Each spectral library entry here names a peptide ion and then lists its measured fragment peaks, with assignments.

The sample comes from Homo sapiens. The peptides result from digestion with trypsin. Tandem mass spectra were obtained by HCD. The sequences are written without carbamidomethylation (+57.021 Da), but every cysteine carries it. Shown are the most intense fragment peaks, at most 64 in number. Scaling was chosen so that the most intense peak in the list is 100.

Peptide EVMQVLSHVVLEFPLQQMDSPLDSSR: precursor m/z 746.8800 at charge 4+
- 211.144=20 internal PL
- 213.160=10 internal VL
- 215.140=6 internal LE-CO
- 228.171=6
- 229.118=18 b2
- 239.115=7
- 240.098=15
- 242.151=15 internal LQ
- 243.134=24 internal LE
- 257.124=13 internal QQ
- 260.107=12 internal MQ
- 335.193=6
- 337.679=18 y6(2+)
- 339.203=40 internal PLQ
- 342.204=6 internal VLE
- 349.183=32 y3
- 464.210=20 y4
- 467.260=16 internal PLQQ
- 561.802=6 b10(2+)
- 577.291=7 y5
- 616.292=7
- 623.292=17
- 623.781=6 y11-NH3(2+)
- 665.348=16
- 674.348=77 y6
- 682.865=8 b12(2+)
- 683.360=15
- 700.361=6 b6
- 728.373=8
- 732.369=7
- 737.364=8 y13(2+)
- 761.379=85 y7
- 795.408=8
- 825.447=6
- 876.404=100 y8
- 878.432=6
- 894.477=7
- 906.464=20 b8-H2O
- 907.454=7
- 916.474=6
- 924.466=7 b8
- 925.548=22
- 1005.531=8 b9-H2O
- 1006.520=7
- 1007.446=64 y9
- 1023.533=19 b9
- 1057.572=6
- 1086.499=15
- 1087.522=8
- 1104.584=25 b10-H2O
- 1117.523=6
- 1118.474=25 y10-NH3
- 1122.602=35 b10
- 1135.496=46 y10
- 1157.643=7
- 1217.668=8 b11-H2O
- 1235.677=14 b11
- 1246.535=6 y11-NH3
- 1263.563=13 y11
- 1283.682=8
- 1346.707=17 b12-H2O
- 1364.721=35 b12
- 1365.741=26
- 1511.796=20 b13
ID confidence: high

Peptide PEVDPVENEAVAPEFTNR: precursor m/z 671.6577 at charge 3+
- 116.071=2
- 143.081=2
- 143.118=4
- 161.092=6
- 175.119=4 y1
- 199.108=7 a2
- 216.098=2 internal TN
- 226.082=6 internal EN-H2O
- 227.102=14 b2
- 244.093=17 internal EN
- 255.020=2
- 284.010=6
- 300.155=2 internal EAV
- 306.991=2
- 313.024=13
- 315.130=4 internal NEA
- 326.171=7 b3
- 355.124=2 internal ENE-H2O
- 361.026=2
- 373.136=4 internal ENE
- 373.185=2 y3-NH3
- 382.190=41 y6(2+)
- 383.685=4
- 417.710=9 y7(2+)
- 440.707=4
- 441.198=23 b4
- 491.228=2
- 496.716=2
- 500.333=7
- 505.227=30
- 520.249=2
- 537.278=21 y4
- 538.257=7
- 540.745=8
- 569.254=8 internal PVENE
- 600.337=5
- 601.332=2
- 609.322=2 a6
- 623.273=2
- 637.320=23 b6
- 640.295=8 internal PVENEA
- 666.320=12 y5
- 684.282=2
- 712.391=2
- 712.891=6
- 746.351=4 y6-NH3
- 748.360=3
- 755.321=2
- 761.921=6
- 762.425=8
- 763.373=100 y6
- 766.363=21 b7
- 809.383=2
- 817.392=4 y7-NH3
- 818.968=6
- 834.410=47 y7
- 880.403=9 b8
- 911.491=5
- 911.998=12
- 933.475=22 y8
- 1004.517=13 y9
- 1009.445=16 b9
- 1063.462=8 b10-NH3
- 1080.484=21 b10
ID confidence: high

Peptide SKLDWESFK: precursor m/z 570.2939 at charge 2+
- 101.071=2
- 102.055=11 imm. E
- 110.072=31
- 120.073=2
- 120.081=59 imm. F
- 127.087=3
- 129.066=2
- 129.102=100 y1-H2O
- 130.050=3
- 130.066=3
- 130.086=15 y1-NH3
- 133.043=6
- 136.076=38
- 137.104=3
- 137.116=11
- 143.118=9
- 147.113=22 y1
- 155.128=5
- 157.097=2
- 157.134=3
- 159.079=3
- 159.092=14 imm. W
- 171.113=4
- 173.092=2
- 173.128=8
- 175.119=14
- 181.097=3
- 183.112=3
- 185.092=3
- 185.128=7
- 185.165=2
- 198.124=3 b2-H2O
- 199.109=5 b2-NH3
- 199.181=6
- 200.139=6
- 201.087=2
- 201.124=6
- 207.112=2
- 215.139=4
- 216.135=18 b2
- 217.098=3
- 223.155=2
- 233.132=2
- 235.107=6
- 249.159=3
- 251.149=5
- 269.168=2
- 294.181=8 y2
- 295.143=2
- 311.208=6 b3-H2O
- 329.219=3 b3
- 381.212=10 y3
- 392.147=2
- 510.250=2 y4
- 531.291=2
- 564.332=7
- 567.285=3
- 603.310=3
- 675.853=2
- 696.335=11 y5
- 805.407=2
- 811.359=19 y6
- 865.385=2
- 924.446=33 y7
ID confidence: high